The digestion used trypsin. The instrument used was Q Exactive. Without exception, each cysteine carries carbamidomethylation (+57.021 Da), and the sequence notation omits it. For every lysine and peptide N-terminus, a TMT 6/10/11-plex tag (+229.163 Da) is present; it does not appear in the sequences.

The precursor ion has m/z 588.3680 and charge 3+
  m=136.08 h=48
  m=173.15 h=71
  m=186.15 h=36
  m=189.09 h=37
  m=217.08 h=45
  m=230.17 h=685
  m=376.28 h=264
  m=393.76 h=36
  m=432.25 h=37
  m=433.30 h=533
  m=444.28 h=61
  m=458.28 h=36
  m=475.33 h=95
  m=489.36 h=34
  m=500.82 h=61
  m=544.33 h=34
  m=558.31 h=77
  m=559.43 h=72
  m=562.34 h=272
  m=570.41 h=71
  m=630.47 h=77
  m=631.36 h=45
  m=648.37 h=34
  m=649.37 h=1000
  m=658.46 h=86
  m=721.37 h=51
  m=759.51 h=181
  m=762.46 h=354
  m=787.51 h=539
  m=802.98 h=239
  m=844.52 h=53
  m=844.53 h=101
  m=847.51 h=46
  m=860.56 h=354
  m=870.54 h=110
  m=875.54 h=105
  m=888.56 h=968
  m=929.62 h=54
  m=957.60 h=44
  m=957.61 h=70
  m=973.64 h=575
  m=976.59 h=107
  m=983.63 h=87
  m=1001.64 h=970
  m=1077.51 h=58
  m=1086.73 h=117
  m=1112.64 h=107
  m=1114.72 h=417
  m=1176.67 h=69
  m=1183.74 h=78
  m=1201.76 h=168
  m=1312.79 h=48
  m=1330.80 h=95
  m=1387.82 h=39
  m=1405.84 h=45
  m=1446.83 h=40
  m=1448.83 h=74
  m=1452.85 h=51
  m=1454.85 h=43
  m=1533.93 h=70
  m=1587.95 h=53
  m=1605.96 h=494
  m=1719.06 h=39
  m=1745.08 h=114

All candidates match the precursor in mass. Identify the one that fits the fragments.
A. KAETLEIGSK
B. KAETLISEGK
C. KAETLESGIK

Answer: B

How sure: 99%
Peak identities: 376.28 = y1 | 433.30 = y2 | 562.34 = y3 | 649.37 = y4 | 762.46 = y5 | 875.54 = y6 | 976.59 = y7 | 1176.67 = y9 | 658.46 = b2 | 787.51 = b3 | 888.56 = b4 | 1001.64 = b5 | 1114.72 = b6 | 1201.76 = b7 | 1330.80 = b8 | 1387.82 = b9 | 544.33 = y3-H2O | 631.36 = y4-H2O | 870.54 = b4-H2O | 983.63 = b5-H2O | 1183.74 = b7-H2O | 1312.79 = b8-H2O | 559.43 = a1 | 630.47 = a2 | 759.51 = a3 | 860.56 = a4 | 973.64 = a5 | 1086.73 = a6 | 189.09 = int(SE-CO) | 217.08 = int(SE) | 230.17 = cleaved tag